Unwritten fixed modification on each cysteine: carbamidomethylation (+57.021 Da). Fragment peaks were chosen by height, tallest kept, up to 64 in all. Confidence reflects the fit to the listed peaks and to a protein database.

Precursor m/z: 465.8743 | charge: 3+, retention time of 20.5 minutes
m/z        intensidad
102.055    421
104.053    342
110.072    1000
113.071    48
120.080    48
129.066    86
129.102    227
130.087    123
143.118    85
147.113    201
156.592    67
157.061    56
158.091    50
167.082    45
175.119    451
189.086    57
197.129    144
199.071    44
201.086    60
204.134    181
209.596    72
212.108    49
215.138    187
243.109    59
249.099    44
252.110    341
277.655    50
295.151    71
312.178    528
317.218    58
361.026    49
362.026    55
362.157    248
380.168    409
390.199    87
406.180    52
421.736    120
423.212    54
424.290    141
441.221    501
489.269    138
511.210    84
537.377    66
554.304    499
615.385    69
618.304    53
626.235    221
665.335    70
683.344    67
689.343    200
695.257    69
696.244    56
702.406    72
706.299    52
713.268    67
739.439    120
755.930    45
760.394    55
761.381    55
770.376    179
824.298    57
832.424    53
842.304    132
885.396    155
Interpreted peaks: 102.055 -> imm E, 104.053 -> imm M, 110.072 -> imm H, 156.592 -> y2++, 158.091 -> y1-NH3, 175.119 -> y1, 212.108 -> y3-H2O++, 243.109 -> internal-NQ, 252.110 -> b2, 277.655 -> y4++, 295.151 -> y2-NH3, 312.178 -> y2, 362.157 -> b3-H2O, 380.168 -> b3, 423.212 -> y3-H2O, 441.221 -> y3, 511.210 -> b4, 554.304 -> y4, 626.235 -> b5, 665.335 -> y5-H2O, 683.344 -> y5, 695.257 -> b6-H2O, 696.244 -> b6-NH3, 713.268 -> b6, 770.376 -> y6, 824.298 -> b7-H2O, 842.304 -> b7, 885.396 -> y7
First choice: HNQMDSELEHR (99%)
Elemental formula: C55H86N20O21S | Precursor mass error: +1.0 ppm | Share of listed intensity explained: 66% | Bond coverage: 9 of 10 | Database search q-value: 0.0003 | Order not shown by the fragments: H1-N2

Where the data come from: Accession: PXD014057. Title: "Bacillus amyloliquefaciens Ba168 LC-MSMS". Species sampled: Bacillus amyloliquefaciens. Experimental condition: strain: Ba168 (CGMCC 6462); material: culture supernatant proteins; medium: inorganic nitrogen medium (glucose, ammonium sulfate); time: 72 h; extract: ammonium sulfate precipitate, tryptic digest. Protein digestion was performed with trypsin. Measured on Q Exactive.